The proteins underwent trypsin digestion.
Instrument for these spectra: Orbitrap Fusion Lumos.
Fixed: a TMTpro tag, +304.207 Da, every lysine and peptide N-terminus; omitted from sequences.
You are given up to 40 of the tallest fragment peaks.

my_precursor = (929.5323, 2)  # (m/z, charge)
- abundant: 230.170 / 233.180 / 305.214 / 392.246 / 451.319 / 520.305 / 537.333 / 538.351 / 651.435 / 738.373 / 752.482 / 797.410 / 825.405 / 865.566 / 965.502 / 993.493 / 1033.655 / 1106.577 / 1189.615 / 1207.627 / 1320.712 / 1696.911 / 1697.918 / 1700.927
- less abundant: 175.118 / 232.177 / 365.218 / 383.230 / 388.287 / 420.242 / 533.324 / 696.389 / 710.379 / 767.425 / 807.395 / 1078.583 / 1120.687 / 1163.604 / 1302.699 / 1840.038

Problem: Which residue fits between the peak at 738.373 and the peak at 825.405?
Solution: The step is 87.032; serine (S) has residue mass 87.032 and matches it.

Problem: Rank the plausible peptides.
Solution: SQW(diox)SPALTISK (confidence 90%)

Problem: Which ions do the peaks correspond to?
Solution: 451.319 is y1; 538.351 is y2; 651.435 is y3; 752.482 is y4; 865.566 is y5; 1033.655 is y7; 1120.687 is y8; 392.246 is b1; 520.305 is b2; 738.373 is b3; 825.405 is b4; 993.493 is b6; 1106.577 is b7; 1207.627 is b8; 1320.712 is b9; 807.395 is b4-H2O; 1189.615 is b8-H2O; 1302.699 is b9-H2O; 710.379 is a3; 797.410 is a4; 965.502 is a6; 1078.583 is a7; 383.230 is int(PALT); 305.214 is cleaved tag

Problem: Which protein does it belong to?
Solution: Ubiquitin-conjugating enzyme E2 D2 (Ube2d2, P62838), residues 91 to 101; number of other genes with the same peptide: 2.

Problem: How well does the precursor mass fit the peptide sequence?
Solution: Since the calculated m/z is 929.5319, the error works out to +0.4 ppm.

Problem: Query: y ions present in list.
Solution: y1, y2, y3, y4, y5, y7 and y8.